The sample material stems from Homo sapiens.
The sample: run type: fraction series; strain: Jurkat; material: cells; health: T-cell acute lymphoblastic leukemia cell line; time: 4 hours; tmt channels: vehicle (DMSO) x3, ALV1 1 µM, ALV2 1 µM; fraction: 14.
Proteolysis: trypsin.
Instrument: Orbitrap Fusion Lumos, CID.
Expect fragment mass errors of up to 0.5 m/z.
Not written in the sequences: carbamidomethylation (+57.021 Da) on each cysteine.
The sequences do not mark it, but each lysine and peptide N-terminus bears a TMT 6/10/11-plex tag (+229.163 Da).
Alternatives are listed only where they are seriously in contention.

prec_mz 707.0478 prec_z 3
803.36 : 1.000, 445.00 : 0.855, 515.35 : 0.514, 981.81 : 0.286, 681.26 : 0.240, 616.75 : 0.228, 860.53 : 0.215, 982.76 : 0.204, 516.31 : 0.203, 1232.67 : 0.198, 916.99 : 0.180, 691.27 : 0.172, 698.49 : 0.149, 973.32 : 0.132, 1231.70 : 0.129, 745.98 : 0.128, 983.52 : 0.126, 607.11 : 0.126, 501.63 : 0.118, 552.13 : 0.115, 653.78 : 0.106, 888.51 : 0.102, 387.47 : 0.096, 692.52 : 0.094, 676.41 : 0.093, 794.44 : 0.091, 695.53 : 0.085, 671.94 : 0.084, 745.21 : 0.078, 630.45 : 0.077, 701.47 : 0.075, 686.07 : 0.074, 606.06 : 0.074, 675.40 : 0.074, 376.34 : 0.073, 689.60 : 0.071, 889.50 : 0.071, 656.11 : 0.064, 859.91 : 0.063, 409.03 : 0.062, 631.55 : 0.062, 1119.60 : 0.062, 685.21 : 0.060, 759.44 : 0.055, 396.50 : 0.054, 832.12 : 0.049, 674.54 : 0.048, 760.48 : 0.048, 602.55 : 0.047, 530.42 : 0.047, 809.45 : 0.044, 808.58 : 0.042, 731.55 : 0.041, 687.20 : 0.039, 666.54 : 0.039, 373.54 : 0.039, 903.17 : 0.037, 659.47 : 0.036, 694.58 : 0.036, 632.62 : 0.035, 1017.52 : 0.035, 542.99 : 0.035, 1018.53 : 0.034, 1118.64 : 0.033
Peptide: KGEDLTEEEDGGIIR
Match confidence: 99%
Chemical formula: C84[13C]8H153N21[15N]2O33; Explained intensity: 51%; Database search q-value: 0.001; Source protein: Peptidyl-prolyl cis-trans isomerase FKBP4 (FKBP4, Q02790); Residues: 138-152; Taxon: Homo sapiens; Measured neutral mass: 2118.122 Da; Peptide ends: one end was not made by the enzyme
Peak labels:
  515.35 y5
  630.45 y6
  759.44 y7
  1017.52 y9
  1118.64 y10
  387.47 b3++
  501.63 b5++
  552.13 b6++
  681.26 b8++
  803.36 b10++
  859.91 b12++
  973.32 b14++
  671.94 b8-H2O++
  445.00 y8++ or b4++
  616.75 y11++ or b7++
  888.51 b4 or y8
  1231.70 b7 or y11
  516.31 y5 isotope